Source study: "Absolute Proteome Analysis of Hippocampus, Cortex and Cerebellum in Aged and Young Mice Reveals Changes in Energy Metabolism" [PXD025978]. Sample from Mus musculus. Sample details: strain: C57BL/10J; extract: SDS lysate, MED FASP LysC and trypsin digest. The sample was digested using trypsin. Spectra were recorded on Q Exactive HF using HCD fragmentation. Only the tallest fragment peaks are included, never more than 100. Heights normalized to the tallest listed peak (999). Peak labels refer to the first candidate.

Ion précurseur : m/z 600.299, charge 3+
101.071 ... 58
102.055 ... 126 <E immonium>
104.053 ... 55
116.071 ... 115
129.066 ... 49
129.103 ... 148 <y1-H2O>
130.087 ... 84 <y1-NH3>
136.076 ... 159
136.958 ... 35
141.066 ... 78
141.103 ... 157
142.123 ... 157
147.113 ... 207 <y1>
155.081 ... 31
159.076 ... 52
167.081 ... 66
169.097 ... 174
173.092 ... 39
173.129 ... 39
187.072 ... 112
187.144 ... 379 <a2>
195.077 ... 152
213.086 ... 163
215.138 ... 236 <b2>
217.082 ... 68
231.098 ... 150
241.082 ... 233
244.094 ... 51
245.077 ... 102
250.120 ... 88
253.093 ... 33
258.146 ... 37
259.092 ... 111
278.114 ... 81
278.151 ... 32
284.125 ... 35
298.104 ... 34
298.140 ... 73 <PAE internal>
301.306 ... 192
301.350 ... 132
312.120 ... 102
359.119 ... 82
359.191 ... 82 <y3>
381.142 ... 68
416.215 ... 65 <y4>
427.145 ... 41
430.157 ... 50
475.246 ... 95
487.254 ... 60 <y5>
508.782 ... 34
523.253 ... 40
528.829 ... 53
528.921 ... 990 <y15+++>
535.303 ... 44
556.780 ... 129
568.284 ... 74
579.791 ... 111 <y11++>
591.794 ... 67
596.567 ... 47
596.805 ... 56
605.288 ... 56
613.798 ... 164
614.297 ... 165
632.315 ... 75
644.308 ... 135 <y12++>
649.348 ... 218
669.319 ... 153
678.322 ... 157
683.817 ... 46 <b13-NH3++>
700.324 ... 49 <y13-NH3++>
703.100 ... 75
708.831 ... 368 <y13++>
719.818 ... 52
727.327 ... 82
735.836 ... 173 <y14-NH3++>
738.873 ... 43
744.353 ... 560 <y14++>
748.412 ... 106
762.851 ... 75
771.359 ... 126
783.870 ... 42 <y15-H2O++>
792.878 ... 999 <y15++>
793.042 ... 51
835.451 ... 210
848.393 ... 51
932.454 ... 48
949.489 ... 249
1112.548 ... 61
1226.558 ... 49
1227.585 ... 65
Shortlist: {"ITPAEETPRTSEAGPDK": "99%"}
Modified residues: none | Calculated monoisotopic mass: 1797.8745 Da | Bond coverage: 9 of 16 | Source protein: Cholesin (Chlsn, Q9CXL3) | Protein positions: 21-37 | Organism: Mus musculus | Precursor neutral mass: 1797.875 Da | Order not fixed by the main ion series: I1-T2, T7-E12, P15-D16
Likely co-fragmented peptide: EEADENYNSVNTRMK/3 at m/z 600.60, with b2 259.092, y2 278.151, y4 535.303, y5 649.348, y6 748.412, y7 835.451, y8 949.489, y9 1112.548